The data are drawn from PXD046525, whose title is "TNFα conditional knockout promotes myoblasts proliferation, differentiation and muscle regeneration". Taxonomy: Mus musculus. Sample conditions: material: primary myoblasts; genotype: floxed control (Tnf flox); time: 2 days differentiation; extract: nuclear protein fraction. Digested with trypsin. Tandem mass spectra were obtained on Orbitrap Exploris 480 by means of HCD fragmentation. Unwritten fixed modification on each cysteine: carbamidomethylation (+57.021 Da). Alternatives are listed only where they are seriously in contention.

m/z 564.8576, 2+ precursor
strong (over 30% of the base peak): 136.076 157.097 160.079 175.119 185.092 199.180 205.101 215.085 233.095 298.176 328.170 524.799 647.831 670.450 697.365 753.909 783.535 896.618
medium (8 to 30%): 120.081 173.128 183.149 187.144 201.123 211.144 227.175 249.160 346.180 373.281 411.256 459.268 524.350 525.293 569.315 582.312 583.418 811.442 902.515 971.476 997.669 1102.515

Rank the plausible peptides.
MTLISPIILK
Match confidence: very high, 99%

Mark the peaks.
205.101  a2
215.085  b2-H2O
233.095  b2
298.176  internal ISP
328.170  b3-H2O
346.180  b3
373.281  y3
459.268  b4
583.418  y5
670.450  y6
783.535  y7
896.618  y8
997.669  y9
Probable co-eluting peptide: LSYLLMCLESAVHR [z=3] - y1 175.119, b2 201.123, y5 569.315, y7 811.442, y8 971.476, y9 1102.515